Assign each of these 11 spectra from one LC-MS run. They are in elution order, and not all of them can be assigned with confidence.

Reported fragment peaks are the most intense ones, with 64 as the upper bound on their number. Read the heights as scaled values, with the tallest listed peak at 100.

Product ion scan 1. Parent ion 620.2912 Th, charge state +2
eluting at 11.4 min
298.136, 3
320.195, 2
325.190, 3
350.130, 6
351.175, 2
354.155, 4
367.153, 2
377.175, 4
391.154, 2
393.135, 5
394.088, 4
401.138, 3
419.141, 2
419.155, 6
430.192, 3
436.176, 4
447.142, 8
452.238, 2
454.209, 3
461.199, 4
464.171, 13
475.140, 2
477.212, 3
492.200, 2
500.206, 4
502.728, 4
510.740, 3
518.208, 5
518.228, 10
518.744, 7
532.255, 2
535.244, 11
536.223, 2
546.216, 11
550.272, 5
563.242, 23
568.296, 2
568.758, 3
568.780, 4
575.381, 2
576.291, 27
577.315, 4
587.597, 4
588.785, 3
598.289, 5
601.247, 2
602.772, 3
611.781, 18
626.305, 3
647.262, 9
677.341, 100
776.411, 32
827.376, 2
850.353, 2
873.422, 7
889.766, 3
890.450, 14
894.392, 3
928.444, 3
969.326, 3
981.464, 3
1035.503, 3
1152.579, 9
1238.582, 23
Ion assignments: 350.130 b3+ | 393.135 internal-DYN | 436.176 a4+ | 447.142 b4-NH3+ | 464.171 b4+ | 518.744 y10-NH3++ | 535.244 a5+ | 546.216 b5-NH3+ | 563.242 b5+ | 576.291 y6+ | 611.781 precursor-NH3++ | 647.262 b6-NH3+ | 677.341 y7+ | 776.411 y8+ | 850.353 b8+ | 873.422 y9-NH3+ | 890.450 y9+ | 1035.503 y10-H2O+
Ranked matches:
- ADYNVTGEAATK (high)
Formula: C52H82N14O21
Theoretical neutral mass: 1238.5779 Da
Precursor neutral mass: 1238.568 Da
Cleavage: one end was not made by the enzyme
Order not fixed by the main ion series: A1-Y3, G7-E8, A9-K12

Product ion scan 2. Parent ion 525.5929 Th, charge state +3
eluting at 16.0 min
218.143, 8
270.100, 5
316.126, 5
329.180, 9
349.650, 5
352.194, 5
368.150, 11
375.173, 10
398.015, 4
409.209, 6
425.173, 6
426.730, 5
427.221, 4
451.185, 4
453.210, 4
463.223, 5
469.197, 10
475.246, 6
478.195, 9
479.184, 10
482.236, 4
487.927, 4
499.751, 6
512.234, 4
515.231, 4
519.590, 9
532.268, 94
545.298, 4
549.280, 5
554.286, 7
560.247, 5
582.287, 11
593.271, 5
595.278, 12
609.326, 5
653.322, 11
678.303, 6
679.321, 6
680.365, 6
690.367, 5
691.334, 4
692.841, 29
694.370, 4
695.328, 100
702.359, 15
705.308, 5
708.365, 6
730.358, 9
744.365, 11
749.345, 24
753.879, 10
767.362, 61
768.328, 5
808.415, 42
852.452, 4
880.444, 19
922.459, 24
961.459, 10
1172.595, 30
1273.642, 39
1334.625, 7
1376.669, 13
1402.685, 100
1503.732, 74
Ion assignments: 329.180 y3-H2O+ | 352.194 internal-THL | 469.197 internal-TETH | 475.246 y4+ | 519.590 precursor-H2O+++ | 532.268 y5+ | 653.322 b6+ | 678.303 y6-NH3+ | 679.321 b12++ | 692.841 y12-H2O++ | 695.328 y6+ | 749.345 b7-H2O+ | 767.362 b7+ | 808.415 y7+ | 852.452 a8+ | 880.444 b8+ | 922.459 y8+ | 1172.595 y10+ | 1273.642 y11+ | 1402.685 y12+ | 1503.732 y13+
Ranked matches:
- ATETHLNIYGQEAK (very high)
Formula: C68H107N19O24
Theoretical neutral mass: 1573.7736 Da
Precursor neutral mass: 1573.757 Da
Cleavage: one end was not made by the enzyme
Order not fixed by the main ion series: H5-L6, Q11-E12, A13-K14

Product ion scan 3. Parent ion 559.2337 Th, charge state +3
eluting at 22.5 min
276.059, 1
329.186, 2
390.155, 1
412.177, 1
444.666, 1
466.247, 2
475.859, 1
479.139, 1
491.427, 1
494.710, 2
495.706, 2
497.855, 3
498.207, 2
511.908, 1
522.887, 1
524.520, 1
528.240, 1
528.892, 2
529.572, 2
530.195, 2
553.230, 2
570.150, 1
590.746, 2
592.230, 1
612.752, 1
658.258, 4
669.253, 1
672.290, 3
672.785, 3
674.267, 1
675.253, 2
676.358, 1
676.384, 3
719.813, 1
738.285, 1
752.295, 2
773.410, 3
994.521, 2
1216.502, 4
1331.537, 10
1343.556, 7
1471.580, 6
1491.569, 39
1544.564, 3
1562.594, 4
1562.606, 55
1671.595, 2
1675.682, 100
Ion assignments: 466.247 y4+ | 553.230 precursor-H2O+++ | 676.384 y6+ | 1216.502 y10+ | 1331.537 y11+ | 1491.569 y12+ | 1562.606 y13+ | 1675.682 precursor+
Ranked matches:
- IAC[Carbamidomethyl]DVEC[Carbamidomethyl]NPLHGPR plus a calcium ion in place of two protons (+37.947 Da), site not determined (high)
Precursor neutral mass: 1674.679 Da

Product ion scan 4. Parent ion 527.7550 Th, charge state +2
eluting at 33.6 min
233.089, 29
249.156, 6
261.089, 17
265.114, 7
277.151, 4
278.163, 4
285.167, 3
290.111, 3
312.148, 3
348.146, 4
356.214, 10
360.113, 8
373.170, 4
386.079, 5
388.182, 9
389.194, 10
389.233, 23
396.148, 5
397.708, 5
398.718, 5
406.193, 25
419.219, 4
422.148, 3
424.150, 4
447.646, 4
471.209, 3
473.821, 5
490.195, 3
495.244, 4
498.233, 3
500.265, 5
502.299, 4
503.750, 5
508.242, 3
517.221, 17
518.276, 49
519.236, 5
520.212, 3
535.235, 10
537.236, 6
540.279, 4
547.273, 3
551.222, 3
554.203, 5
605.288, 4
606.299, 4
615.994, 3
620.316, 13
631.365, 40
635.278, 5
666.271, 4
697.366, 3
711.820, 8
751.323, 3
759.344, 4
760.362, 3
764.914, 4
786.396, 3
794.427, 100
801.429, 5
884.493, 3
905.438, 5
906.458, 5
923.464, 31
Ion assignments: nothing assigned
Ranked matches: no confident match
Precursor neutral mass: 1053.495 Da

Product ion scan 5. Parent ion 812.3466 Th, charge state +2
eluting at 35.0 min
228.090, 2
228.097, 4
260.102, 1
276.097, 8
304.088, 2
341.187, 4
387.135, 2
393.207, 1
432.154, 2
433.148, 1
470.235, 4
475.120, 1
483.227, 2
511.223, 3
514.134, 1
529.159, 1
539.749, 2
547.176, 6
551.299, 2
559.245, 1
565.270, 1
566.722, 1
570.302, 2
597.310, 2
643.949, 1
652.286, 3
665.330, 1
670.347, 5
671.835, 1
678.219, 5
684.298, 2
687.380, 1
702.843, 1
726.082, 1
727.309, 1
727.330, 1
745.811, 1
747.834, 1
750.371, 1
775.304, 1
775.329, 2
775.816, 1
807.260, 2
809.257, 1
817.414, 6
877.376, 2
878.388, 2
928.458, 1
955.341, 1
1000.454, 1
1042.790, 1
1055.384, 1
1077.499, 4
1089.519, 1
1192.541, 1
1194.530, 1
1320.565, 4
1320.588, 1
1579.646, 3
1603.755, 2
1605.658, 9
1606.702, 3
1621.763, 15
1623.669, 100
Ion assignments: 276.097 a2+ | 341.187 y3+ | 432.154 b3+ | 470.235 y4+ | 547.176 b4+ | 551.299 y5-H2O+ | 652.286 y11-NH3++ | 670.347 y6+ | 678.219 b5+ | 807.260 b6+ | 817.414 y7+ | 928.458 y8-H2O+ | 1055.384 b8+ | 1077.499 y9+ | 1192.541 y10+ | 1320.588 y11+ | 1623.669 precursor+
Ranked matches:
- [Carbamidomethyl]-DMQDMEFTVEHGK (very low)
Precursor neutral mass: 1622.679 Da

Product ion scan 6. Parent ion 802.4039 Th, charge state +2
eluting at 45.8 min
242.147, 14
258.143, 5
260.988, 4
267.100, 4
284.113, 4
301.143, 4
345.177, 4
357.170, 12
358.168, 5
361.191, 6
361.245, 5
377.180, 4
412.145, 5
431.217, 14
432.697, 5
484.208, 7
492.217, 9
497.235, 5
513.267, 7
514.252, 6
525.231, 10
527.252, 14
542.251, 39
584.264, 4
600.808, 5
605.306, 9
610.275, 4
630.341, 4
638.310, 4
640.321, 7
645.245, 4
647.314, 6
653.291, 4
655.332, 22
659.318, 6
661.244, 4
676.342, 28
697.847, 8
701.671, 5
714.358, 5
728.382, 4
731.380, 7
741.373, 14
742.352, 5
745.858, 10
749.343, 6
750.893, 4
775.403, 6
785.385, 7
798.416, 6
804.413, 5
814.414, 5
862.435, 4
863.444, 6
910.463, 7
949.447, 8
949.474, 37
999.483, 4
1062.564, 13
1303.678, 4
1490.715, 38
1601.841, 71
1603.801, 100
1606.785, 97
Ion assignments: 242.147 b2+ | 258.143 internal-SVA | 357.170 b3+ | 492.217 y4+ | 542.251 b5+ | 605.306 y5+ | 638.310 b6-NH3+ | 655.332 b6+ | 676.342 y6+ | 745.858 y14++ | 775.403 y7+ | 862.435 y8+ | 949.474 y9+ | 1490.715 y14+ | 1603.801 precursor+
Ranked matches:
- IQN[Deamidated]GQISSVALMDAR (very high)
Formula: C66H114N20O24S
Theoretical neutral mass: 1602.8036 Da
Precursor neutral mass: 1602.793 Da
Order not fixed by the main ion series: G4-Q5, M12-R15

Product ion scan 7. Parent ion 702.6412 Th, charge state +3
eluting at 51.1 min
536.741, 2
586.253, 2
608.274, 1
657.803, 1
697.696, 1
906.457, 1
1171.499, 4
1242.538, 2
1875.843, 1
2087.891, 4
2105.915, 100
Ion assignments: 536.741 y10++ | 586.253 b9++ | 657.803 y12++ | 1171.499 b9+ | 1242.538 b10+ | 2105.915 precursor+
Ranked matches:
- C[Pyro-carbamidomethyl]YDKELLEHAANDSGIC[Carbamidomethyl]K (very low)
Precursor neutral mass: 2104.902 Da

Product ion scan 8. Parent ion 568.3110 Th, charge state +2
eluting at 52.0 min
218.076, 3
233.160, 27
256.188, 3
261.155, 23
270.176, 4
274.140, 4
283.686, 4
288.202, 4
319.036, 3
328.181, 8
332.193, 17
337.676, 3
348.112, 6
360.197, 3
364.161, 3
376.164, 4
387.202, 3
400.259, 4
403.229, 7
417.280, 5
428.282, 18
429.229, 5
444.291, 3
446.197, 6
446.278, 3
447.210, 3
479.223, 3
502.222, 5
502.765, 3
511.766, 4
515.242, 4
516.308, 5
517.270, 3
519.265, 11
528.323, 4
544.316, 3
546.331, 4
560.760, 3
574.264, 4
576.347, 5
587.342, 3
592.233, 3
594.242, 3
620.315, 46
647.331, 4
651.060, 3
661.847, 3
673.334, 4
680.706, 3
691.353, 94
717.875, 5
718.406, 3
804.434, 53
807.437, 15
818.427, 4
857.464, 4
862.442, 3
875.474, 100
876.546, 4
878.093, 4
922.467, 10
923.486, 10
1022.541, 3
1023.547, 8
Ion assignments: 328.181 b3+ | 428.282 y4+ | 429.229 b4+ | 807.437 y7+ | 922.467 y8+
Ranked matches:
- VIDTMFPIAK via the M+1 peak (low)
Precursor neutral mass: 1134.607 Da (M+1 peak)

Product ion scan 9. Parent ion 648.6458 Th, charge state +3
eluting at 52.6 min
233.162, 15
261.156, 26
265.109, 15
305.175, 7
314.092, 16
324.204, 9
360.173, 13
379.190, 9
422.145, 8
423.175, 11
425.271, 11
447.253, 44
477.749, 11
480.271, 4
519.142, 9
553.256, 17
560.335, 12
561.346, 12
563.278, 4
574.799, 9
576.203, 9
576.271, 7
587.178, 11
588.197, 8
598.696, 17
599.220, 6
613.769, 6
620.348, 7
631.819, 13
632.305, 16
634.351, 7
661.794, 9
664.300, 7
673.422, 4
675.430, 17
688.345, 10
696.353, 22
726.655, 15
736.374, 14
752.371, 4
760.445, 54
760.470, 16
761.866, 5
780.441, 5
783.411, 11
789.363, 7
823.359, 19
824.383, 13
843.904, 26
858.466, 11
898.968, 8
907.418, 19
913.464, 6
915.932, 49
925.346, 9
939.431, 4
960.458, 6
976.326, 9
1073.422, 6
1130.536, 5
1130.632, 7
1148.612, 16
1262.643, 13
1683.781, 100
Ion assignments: 233.162 a2+ | 261.156 b2+ | 447.253 y4+ | 553.256 b4+ | 560.335 y5+ | 631.819 y11++ | 664.300 b5-H2O+ | 673.422 y6+ | 696.353 y12++ | 760.445 y7+ | 907.418 y15-NH3++ | 915.932 y15++ | 1262.643 y11+ | 1683.781 y14+
Ranked matches:
- IFYQ[Deamidated]EDC[Carbamidomethyl]NLSLLDGKK (high)
Formula: C86H134N20O29S
Theoretical neutral mass: 1942.9346 Da
Precursor neutral mass: 1942.916 Da
Order not fixed by the main ion series: Y3-Q4, D6-L9, D13-K16

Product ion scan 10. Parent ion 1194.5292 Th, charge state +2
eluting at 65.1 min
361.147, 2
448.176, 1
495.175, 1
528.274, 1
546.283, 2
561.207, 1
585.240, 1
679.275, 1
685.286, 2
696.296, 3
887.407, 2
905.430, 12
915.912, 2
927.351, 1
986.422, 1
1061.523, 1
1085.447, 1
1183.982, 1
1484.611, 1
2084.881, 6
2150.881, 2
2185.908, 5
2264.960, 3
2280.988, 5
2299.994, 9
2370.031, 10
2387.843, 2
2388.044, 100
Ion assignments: 361.147 b3-H2O+ | 448.176 b4-H2O+ | 528.274 y6-H2O+ | 546.283 y6+ | 679.275 b6-NH3+ | 696.296 b6+ | 887.407 y17-H2O++ | 905.430 y9+ | 1061.523 y11+ | 2084.881 b19+ | 2185.908 b20+ | 2280.988 b21-H2O+ | 2388.044 precursor+
Ranked matches:
- QSYSMVDDTHYGVPFDNGATIA (high)
Formula: C104H150N26O37S
Theoretical neutral mass: 2387.0376 Da
Precursor neutral mass: 2387.044 Da
Cleavage: one end was not made by the enzyme
Order not fixed by the main ion series: Q1-V6, D7-Y11, G12-V13, P14-D16, N17-A19, I21-A22

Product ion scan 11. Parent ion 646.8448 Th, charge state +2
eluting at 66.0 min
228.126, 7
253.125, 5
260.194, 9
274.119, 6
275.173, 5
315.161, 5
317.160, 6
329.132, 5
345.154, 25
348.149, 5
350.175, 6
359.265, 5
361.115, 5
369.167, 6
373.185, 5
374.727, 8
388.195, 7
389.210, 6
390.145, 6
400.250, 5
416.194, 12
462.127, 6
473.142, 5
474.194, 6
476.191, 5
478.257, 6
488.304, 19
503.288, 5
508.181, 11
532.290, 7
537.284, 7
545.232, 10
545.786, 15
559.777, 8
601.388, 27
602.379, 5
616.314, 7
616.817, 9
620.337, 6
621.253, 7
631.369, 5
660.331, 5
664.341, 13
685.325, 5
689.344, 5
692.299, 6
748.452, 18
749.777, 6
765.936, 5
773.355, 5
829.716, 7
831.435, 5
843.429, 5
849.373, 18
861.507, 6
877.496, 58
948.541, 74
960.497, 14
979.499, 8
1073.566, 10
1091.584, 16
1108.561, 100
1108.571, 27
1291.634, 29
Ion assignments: 260.194 y2+ | 274.119 internal-LC[Carbamidomethyl] | 317.160 a3+ | 345.154 b3+ | 359.265 y3+ | 361.115 internal-C[Carbamidomethyl]AE | 374.727 y6++ | 416.194 b4+ | 488.304 y4+ | 508.181 internal-C[Carbamidomethyl]AEF | 545.232 b5+ | 545.786 y9-H2O++ | 601.388 y5+ | 692.299 b6+ | 748.452 y6+ | 877.496 y7+ | 948.541 y8+ | 1108.571 y9+
Ranked matches:
- ALC[Carbamidomethyl]AEFIEVLK (very high)
Formula: C59H97N13O17S
Theoretical neutral mass: 1291.6846 Da
Precursor neutral mass: 1291.675 Da
Cleavage: one end was not made by the enzyme
Order not fixed by the main ion series: A1-L2, L10-K11

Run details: Protease used: trypsin.